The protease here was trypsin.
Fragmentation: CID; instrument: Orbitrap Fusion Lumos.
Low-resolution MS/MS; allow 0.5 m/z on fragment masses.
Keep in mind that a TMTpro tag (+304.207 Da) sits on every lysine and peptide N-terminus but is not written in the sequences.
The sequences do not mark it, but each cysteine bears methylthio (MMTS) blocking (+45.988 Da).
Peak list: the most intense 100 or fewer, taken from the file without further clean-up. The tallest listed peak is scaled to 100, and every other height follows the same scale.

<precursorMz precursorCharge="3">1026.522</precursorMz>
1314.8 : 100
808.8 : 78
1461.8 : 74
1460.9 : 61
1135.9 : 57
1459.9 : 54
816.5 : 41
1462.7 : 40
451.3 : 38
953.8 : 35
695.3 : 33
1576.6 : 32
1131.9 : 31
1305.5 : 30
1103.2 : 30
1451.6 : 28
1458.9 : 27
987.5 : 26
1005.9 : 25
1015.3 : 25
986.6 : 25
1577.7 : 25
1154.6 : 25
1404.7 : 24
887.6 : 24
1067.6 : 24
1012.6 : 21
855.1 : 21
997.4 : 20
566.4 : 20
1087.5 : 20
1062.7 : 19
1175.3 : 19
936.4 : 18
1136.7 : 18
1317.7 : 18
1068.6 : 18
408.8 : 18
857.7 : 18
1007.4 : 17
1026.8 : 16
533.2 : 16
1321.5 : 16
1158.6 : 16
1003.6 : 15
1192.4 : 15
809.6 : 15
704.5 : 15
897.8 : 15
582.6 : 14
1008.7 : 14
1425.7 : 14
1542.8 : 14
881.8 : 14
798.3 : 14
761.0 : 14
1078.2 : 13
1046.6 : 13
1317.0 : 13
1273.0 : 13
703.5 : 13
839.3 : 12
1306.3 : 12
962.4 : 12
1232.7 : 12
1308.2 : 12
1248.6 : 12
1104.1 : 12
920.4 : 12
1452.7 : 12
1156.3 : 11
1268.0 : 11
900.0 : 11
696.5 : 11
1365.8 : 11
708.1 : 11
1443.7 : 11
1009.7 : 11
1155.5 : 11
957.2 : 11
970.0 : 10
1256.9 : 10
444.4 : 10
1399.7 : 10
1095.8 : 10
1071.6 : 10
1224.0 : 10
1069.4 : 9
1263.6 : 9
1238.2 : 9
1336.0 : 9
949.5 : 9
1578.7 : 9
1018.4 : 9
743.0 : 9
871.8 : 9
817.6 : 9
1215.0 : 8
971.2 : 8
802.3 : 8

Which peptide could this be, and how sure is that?
NNVAIAVTYNHDGSYSMQIEDK (99%)

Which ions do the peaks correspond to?
451.3: y1 +K, 566.4: y2 +D, 695.3: y3 +E, 936.4: y5 +QI, 1067.6: y6 +M, 1154.6: y7 +S, 1317.7: y8 +Y, 1404.7: y9 +S, 1461.8: y10 +G, 1576.6: y11 +D, 857.7: y12^2+ +H, 1046.6: y15^2+ +TYN, 1131.9: y17^2+ +AV, 533.2: b2 +NN, 816.5: b5 +VAI, 887.6: b6 +A, 986.6: b7 +V, 808.8: b12^2+, 962.4: b15^2+ +GSY, 1005.9: b16^2+ +S, 1071.6: b17^2+ +M, 1135.9: b18^2+ +Q, 1256.9: b20^2+ +IE, 1443.7: y10-18, 1232.7: b9-18, 953.8: b15-18^2+, 696.5: y3 M+1, 817.6: b5 M+1, 1068.6: y6 M+1, 1155.5: y7 M+1, 1462.7: y10 M+1, 1577.7: y11 M+1

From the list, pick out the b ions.
b2, b5, b6, b7, b12, b15, b16, b17, b18 and b20.